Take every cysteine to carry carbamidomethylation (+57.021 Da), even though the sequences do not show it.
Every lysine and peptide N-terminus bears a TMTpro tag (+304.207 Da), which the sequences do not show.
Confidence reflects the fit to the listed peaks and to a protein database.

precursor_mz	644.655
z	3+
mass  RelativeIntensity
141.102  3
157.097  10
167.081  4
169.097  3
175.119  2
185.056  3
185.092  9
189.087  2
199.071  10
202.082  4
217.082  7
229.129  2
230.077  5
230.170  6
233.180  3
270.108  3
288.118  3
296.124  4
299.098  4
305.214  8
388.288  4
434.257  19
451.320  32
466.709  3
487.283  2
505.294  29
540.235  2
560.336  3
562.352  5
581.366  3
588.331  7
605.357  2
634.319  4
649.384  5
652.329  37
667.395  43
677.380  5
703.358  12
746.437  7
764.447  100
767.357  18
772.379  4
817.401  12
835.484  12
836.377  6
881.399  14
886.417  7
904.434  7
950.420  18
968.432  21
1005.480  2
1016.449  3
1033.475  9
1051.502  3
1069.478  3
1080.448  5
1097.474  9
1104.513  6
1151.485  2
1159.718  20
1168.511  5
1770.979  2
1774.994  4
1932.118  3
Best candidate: EAM(ox)DNSEAPSEK (0.99)
Modified residues: oxidation on M3 | Molecular formula: C67[13C]14H132N16[15N]4O31S | Calculated mass: 1930.9439 Da | Intensity explained: 83% | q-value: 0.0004 | Protein's organism: Python bivittatus | Measured neutral mass: 1930.943 Da | Stretches of unproven order: S10-E11
Fragment ions: 764.447 [y4] | 667.395 [y3] | 652.329 [b3] | 451.320 [y1] | 505.294 [b2] | 968.432 [b6] | 434.257 [b1] | 950.420 [b6-H2O] | 767.357 [b4] | 881.399 [b5] | 817.401 [b5-CH4SO] | 835.484 [y5] | 703.358 [b4-CH4SO] | 199.071 [int. SE-H2O] | 157.097 [int. PS-CO] | 185.092 [int. PS] | 1097.474 [b7] | 1033.475 [b7-CH4SO] | 305.214 [intact tag] | 588.331 [b3-CH4SO] | 217.082 [int. SE] | 746.437 [y4-H2O] | 904.434 [b6-CH4SO] | 1104.513 [b8-CH4SO] | 1080.448 [b7-NH3] | 562.352 [y2-H2O] | 1168.511 [b8] | 649.384 [y3-H2O] | 230.077 [int. DN] | 167.081 [int. PS-H2O] | 634.319 [b3-H2O] | 202.082 [int. NS] | 141.102 [int. AP-CO] | 169.097 [int. AP] | 270.108 [int. SEA-H2O] | 288.118 [int. SEA] | 1069.478 [a7] | 487.283 [b2-H2O] | 189.087 [int. SE-CO] | 1151.485 [b8-NH3]

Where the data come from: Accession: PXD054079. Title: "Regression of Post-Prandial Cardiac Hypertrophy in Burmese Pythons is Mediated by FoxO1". The sample was sourced from Python bivittatus. Experimental condition: material: heart ventricle tissue; mixed: pooled feeding timepoints (TMT multiplex). Proteolytic enzyme: trypsin. Instrument used: Q Exactive HF-X. Peaks come from MaxQuant's processed lists, in which most multiply charged fragments are given as 1+.